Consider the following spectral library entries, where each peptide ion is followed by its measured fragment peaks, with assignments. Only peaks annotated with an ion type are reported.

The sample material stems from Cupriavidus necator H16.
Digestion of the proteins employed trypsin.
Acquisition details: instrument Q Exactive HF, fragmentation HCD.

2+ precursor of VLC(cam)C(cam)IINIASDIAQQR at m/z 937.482
133.0432 22 imm(C(cam))
175.1191 21 y1
185.1649 13 a2
200.1031 15 AQ internal
213.1602 14 b2
299.1715 28 NIA internal
303.1776 9 y2
321.0688 14 C(cam)C(cam) internal
373.1904 22 b3
431.2350 11 y3
434.1527 25 LC(cam)C(cam) internal
502.2736 21 y4
533.2210 15 b4
547.2384 13 LC(cam)C(cam)I internal
615.3591 21 y5
646.3064 16 b5
730.3874 13 y6
817.4170 33 y7
888.4536 100 y8
986.5174 10 b8
1001.5380 29 y9
1115.5818 70 y10
1228.6681 59 y11
1341.7576 15 y12
1501.7832 12 y13
1502.7883 14 y13 isotope
Estimated confidence: 99%

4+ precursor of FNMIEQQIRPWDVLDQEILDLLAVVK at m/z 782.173
229.1182 18 LD internal
244.0929 21 DQ internal
245.0926 7 b2-NH3
246.1812 14 y2
258.1083 16 EQ internal
262.1187 54 b2
342.2027 11 ILD internal
345.2496 14 y3
357.1763 9 LDQ internal
373.1353 16 DQE internal
393.1590 29 b3
399.1667 17 PWD internal
413.2411 14 DLLA internal
416.2867 28 y4
486.2196 7 LDQE internal
498.2351 7 PWDV internal
506.2421 9 b4
529.3712 20 y5
555.2668 8 RPWD internal
642.4541 23 y6
726.3443 7 PWDVLD internal
757.4819 84 y7
779.8790 20 b12++
829.4108 27 b13++
870.5661 100 y8
885.9512 7 b14++
886.4567 8 b14++ isotope
891.4038 7 b7
943.4662 7 b15++
983.6505 38 y9
1004.4891 11 b8
1007.4952 8 b16++
1063.5063 7 b17-NH3++
1072.0126 12 b17++
1072.5204 18 b17++ isotope
1112.6973 15 y10
1160.5898 39 b9
1355.7740 6 y12
1558.7424 7 b12
Estimated confidence: 99%